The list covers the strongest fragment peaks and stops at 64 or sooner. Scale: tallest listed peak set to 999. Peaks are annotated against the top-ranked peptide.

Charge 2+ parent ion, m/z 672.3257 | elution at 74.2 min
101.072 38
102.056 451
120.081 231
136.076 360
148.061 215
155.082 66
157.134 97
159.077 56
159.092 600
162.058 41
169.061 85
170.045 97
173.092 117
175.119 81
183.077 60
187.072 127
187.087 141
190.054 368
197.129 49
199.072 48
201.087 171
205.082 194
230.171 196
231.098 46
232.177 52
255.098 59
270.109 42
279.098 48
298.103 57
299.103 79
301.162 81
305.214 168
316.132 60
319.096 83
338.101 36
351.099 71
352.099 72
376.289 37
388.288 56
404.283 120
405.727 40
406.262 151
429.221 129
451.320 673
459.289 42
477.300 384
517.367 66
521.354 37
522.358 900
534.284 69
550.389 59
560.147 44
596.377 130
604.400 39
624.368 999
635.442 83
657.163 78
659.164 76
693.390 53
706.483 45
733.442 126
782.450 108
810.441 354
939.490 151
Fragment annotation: 624.368 = b3, 159.092 = imm W, 102.056 = imm E, 477.300 = b2, 810.441 = b4, 120.081 = imm F, 148.061 = y1, 205.082 = y2, 305.214 = intact tag, 406.262 = b1, 939.490 = b5, 596.377 = a3, 187.072 = y2-H2O, 782.450 = a4, 459.289 = b2-H2O
Top candidate: [TMTpro]-TAFWEAEGE
Estimated confidence: 0.99
PTMs: a TMTpro tag on the N-terminus
Calculated mass: 1342.6366 Da
Bonds covered: 7 of 8

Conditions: This sample is of Arabidopsis thaliana origin. The sample: material: seedlings; medium: MS solid medium. For digestion, trypsin was used. Fragment spectra were generated by HCD and measured on Q Exactive HF.